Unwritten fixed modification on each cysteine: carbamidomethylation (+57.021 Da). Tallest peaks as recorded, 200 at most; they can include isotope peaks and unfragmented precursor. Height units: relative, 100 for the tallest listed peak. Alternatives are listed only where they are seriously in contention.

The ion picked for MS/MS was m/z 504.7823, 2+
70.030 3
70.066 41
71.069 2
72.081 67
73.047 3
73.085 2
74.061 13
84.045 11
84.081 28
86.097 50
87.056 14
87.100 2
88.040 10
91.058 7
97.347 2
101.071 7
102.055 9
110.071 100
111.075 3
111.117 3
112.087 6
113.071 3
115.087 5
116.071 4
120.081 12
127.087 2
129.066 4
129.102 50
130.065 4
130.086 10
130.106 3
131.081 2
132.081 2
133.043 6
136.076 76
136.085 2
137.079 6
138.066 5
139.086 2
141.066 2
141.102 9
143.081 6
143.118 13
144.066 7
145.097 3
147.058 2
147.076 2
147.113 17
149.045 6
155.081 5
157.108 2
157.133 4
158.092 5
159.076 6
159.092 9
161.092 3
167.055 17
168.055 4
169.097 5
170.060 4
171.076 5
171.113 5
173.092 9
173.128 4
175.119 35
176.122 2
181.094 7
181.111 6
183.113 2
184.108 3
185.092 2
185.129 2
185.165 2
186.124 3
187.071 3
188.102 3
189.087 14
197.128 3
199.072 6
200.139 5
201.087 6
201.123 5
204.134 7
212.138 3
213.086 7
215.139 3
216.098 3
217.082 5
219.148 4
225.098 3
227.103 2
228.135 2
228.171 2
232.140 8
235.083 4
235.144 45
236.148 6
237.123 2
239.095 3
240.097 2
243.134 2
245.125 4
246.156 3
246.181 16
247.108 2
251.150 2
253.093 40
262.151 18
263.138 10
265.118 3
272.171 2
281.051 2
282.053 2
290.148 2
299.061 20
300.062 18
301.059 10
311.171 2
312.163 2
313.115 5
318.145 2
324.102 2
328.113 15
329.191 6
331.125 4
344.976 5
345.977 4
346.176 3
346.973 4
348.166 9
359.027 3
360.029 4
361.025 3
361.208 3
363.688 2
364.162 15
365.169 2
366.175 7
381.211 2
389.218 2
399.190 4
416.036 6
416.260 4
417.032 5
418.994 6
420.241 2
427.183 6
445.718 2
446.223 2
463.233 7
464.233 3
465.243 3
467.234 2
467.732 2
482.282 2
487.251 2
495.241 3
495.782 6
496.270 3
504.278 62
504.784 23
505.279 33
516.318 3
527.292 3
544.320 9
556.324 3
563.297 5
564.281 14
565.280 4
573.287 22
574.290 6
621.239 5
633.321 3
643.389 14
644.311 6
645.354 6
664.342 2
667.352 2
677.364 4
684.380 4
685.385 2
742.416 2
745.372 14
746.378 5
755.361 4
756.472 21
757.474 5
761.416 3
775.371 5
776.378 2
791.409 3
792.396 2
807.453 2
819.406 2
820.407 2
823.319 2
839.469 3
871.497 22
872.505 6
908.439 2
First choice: HDIVQAVAR
Estimated probability: 99%
PTMs: none; Elemental formula: C43H73N15O13; Precursor mass error: -1.2 ppm; Explained intensity: 30%; Bond coverage: 8 of 8; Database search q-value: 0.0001; Observed mass: 1007.550 Da
Peak identities: 175.12 y1, 246.16 y2, 416.26 y4, 544.32 y5, 643.39 y6, 756.47 y7, 871.50 y8, 253.09 b2, 366.18 b3, 465.24 b4, 664.34 b6, 157.11 y1-H2O, 158.09 y1-NH3, 527.29 y5-NH3, 235.08 b2-H2O, 348.17 b3-H2O, 225.10 a2, 495.78 parent-H2O²⁺, 496.27 parent-NH3²⁺, 504.78 parent²⁺, 72.08 imm V, 84.05 imm Q-NH3, 86.10 imm L/I, 88.04 imm D, 101.07 imm Q, 110.07 imm H, 112.09 imm R-NH3, 73.09 imm V isotope, 87.10 imm L/I isotope, 111.08 imm H isotope, 176.12 y1 isotope, 757.47 y7 isotope, 872.51 y8 isotope
Another precursor seems to contribute: TDNILEM[Oxidation]R (2+), giving 217.08 b2, 331.13 b3, 564.28 y4, 677.36 y5, 791.41 y6

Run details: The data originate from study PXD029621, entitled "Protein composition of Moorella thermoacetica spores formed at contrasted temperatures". The sample was taken from Moorella thermoacetica ATCC 39073. Sample conditions: strain: ATCC 39073; material: spores; treatment: sporulation at 55 °C; medium: meat liver agar; extract: total spore protein extract. Peptides were generated by digestion with trypsin. Recorded with HCD fragmentation (instrument: Exactive Plus).